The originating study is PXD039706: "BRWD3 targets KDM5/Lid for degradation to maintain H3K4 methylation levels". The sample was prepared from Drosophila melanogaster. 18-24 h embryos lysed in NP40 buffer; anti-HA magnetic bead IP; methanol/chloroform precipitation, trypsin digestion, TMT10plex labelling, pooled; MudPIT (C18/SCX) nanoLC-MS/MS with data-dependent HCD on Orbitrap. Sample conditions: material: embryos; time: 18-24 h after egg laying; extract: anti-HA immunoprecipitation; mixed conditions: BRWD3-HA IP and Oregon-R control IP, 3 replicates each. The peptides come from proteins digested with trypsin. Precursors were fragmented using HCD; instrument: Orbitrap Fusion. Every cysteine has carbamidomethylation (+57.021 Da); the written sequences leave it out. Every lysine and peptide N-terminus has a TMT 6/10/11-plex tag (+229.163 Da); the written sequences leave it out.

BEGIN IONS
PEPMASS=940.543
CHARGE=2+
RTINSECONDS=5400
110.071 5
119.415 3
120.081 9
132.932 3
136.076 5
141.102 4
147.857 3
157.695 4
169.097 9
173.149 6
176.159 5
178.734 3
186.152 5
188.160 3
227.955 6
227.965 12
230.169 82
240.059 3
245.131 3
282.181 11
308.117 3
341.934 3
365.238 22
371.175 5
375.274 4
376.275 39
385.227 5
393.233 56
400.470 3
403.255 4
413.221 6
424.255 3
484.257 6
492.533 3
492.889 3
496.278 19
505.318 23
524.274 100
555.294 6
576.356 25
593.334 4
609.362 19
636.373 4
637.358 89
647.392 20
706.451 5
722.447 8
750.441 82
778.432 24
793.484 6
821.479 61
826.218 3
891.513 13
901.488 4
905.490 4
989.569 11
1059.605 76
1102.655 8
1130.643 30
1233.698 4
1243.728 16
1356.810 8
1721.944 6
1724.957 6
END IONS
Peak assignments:
- y1 +K, 376.275
- y2 +E, 505.318
- y3 +A, 576.356
- y4 +A, 647.392
- y5 +M, 778.432
- y6 +I, 891.513
- y8 +PA, 1059.605
- y9 +A, 1130.643
- y10 +L, 1243.728
- y11 +I, 1356.810
- b1 +Y, 393.233
- b2 +M, 524.274
- b3 +I, 637.358
- b4 +L, 750.441
- b5 +A, 821.479
- b7 +PA, 989.569
- b8 +I, 1102.655
- b9 +M, 1233.698
- a1, 365.238
- a2, 496.278
- a3, 609.362
- a4, 722.447
- a5, 793.484
- int AP-28, 141.102
- int AP, 169.097
- int MI, 245.131
- int LAP, 282.181
- int PAIM, 413.221
- int PAIMA, 484.257
- int PAIMAA, 555.294
- imm Y, 136.076
- whole tag, 230.169
What it could be: {"YMILAPAIMAAEK": "99%"}
Calculated monoisotopic mass: 1879.0717 Da; Intensity explained: 86%; Cleavages seen: 11 of 12; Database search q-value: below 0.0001; Source protein: Isoform 11e of Myosin heavy chain, muscle (Mhc, P05661-13); Residues: 723-735; Species: Drosophila melanogaster; Residues the ladder does not order: P6-A7